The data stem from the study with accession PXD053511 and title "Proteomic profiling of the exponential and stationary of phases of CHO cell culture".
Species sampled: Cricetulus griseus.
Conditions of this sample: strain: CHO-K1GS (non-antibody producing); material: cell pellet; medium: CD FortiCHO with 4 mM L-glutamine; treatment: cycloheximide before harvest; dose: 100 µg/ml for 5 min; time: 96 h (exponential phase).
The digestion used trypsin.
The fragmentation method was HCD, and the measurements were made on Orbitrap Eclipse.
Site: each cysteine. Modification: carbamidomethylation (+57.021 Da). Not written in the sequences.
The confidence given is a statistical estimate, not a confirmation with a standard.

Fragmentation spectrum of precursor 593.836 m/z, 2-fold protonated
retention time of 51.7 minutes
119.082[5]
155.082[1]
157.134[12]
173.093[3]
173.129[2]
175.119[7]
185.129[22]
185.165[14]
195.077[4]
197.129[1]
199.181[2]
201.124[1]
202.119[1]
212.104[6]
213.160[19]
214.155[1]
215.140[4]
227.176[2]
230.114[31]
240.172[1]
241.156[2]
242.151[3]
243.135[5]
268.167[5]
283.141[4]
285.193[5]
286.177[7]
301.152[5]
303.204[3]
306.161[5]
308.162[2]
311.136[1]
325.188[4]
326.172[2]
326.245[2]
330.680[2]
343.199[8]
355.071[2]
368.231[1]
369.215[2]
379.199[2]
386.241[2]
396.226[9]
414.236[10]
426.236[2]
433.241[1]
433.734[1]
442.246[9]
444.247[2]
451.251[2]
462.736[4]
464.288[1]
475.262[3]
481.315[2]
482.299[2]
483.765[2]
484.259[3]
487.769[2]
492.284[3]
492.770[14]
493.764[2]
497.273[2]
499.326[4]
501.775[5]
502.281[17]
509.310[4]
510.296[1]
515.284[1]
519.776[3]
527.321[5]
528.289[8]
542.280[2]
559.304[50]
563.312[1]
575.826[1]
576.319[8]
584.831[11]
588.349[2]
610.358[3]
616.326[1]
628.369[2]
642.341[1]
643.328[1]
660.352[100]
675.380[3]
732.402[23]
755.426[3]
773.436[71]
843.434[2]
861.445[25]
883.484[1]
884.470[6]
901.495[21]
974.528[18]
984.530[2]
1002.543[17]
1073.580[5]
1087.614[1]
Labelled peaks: y1 at 175.119, y2 at 306.161, y4 at 502.281, y5 at 559.304, y6 at 660.352, y6^2 at 330.680, y7 at 773.436, y8 at 901.495, y8^2 at 451.251, y9 at 1002.543, y9^2 at 501.775, y10 at 1073.580, b2 at 185.129, b3 at 286.177, b4 at 414.236, b5 at 527.321, b6 at 628.369, y5-NH3 at 542.280, y6-H2O at 642.341, y6-NH3 at 643.328, y7-H2O at 755.426, y8-H2O at 883.484, y8-NH3 at 884.470, y8-H2O^2 at 442.246, y9-H2O at 984.530, y9-H2O^2 at 492.770, y10-H2O^2 at 528.289, b3-H2O at 268.167, b4-H2O at 396.226, b5-H2O at 509.310, b5-NH3 at 510.296, b6-H2O at 610.358, a2 at 157.134, a4 at 386.241, a5 at 499.326, precursor-H2O^2 at 584.831, internal GP at 155.082, internal AT at 173.093, internal PV at 197.129, internal TQ-CO at 202.119, internal TQ-H2O at 212.104, internal QL-CO at 214.155, internal LT at 215.140, internal TQ at 230.114, internal QL at 242.151, internal ATQ-H2O at 283.141, internal ATQ at 301.152, internal TQL-H2O at 325.188, internal TQL at 343.199, internal LTGP at 369.215, internal TQLT at 444.247
Best hit: LATQLTGPVMR (confidence 99%)
PTMs: none
Elemental formula: C51H91N15O15S
Calculated mass: 1185.6540 Da
Matched intensity: 73%
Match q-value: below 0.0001
Order not shown by the fragments: P8-V9
Another precursor seems to contribute: VLIEGSINSVR (2+), giving b2 at 213.160, b3 at 326.245, y4 at 475.262, y5 at 588.349, y6 at 675.380, y7 at 732.402, y8 at 861.445, y9 at 974.528, y10 at 1087.614